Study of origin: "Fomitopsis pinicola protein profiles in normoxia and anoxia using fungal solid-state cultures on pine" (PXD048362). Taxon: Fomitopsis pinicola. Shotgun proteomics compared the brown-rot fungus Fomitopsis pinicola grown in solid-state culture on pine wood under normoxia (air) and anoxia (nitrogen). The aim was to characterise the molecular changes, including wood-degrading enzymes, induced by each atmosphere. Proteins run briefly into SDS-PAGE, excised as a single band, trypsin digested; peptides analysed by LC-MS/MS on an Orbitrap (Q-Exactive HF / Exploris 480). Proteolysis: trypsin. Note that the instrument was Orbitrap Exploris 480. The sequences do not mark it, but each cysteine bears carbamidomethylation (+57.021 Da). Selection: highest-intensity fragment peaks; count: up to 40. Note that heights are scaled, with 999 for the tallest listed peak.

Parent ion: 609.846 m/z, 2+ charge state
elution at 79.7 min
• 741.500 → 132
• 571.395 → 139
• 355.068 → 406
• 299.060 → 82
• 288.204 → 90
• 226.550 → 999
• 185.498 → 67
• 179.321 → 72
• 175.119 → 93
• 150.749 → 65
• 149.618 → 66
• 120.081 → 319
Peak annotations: y1 at 175.119, y2 at 288.204, y5 at 571.395, y7 at 741.500, imm F at 120.081
Matches: {"ESFNGLGIILR": 0.90}
Modifications: none
Formula: C55H91N15O16
Explained intensity: 31%